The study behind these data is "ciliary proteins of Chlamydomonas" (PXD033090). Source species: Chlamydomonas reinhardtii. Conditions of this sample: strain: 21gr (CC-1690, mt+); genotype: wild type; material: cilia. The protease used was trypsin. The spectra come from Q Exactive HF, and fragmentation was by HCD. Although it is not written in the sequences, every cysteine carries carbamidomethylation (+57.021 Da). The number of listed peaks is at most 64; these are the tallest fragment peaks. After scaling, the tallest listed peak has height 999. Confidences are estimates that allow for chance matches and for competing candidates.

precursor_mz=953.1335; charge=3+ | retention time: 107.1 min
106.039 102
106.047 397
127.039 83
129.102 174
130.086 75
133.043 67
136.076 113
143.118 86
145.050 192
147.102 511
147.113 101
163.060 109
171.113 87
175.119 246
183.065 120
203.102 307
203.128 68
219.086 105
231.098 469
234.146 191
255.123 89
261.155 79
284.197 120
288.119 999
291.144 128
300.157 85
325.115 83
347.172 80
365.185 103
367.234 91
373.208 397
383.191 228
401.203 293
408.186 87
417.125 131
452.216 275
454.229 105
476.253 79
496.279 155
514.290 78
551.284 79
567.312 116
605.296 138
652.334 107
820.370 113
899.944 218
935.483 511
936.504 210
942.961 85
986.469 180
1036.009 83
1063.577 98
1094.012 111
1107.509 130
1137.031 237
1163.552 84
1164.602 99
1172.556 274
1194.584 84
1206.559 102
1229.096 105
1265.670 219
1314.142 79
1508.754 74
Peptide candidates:
1. TEGLLASDVSCDTGSVTTKPSVTVSMSK [high, 99%]
PTMs: only the fixed ones; Precursor mass error: +1.9 ppm; Backbone bonds with an ion: 17 of 27; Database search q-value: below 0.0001; Protein: Uncharacterized protein (CHLRE_07g321400v5, A0A2K3DJ22); Location: 1718-1745; Measured neutral mass: 2856.379 Da
What each peak is:
m/z 147.113: y1
m/z 234.146: y2
m/z 365.185: y3
m/z 452.216: y4
m/z 551.284: y5
m/z 652.334: y6
m/z 935.483: y9
m/z 1063.577: y10
m/z 1265.670: y12
m/z 942.961: y18^2
m/z 986.469: y19^2
m/z 1036.009: y20^2
m/z 1137.031: y22^2
m/z 1172.556: y23^2
m/z 1229.096: y24^2
m/z 1314.142: y26^2
m/z 231.098: b2
m/z 288.119: b3
m/z 401.203: b4
m/z 514.290: b5
m/z 129.102: y1-H2O
m/z 130.086: y1-NH3
m/z 347.172: y3-H2O
m/z 1163.552: y23-H2O^2
m/z 383.191: b4-H2O
m/z 496.279: b5-H2O
m/z 567.312: b6-H2O
m/z 1194.584: b24-H2O^2
m/z 203.102: a2
m/z 373.208: a4
m/z 143.118: GL-CO internal
m/z 171.113: GL internal
m/z 284.197: GLL internal
m/z 300.157: EGL internal
m/z 133.043: imm C(cam)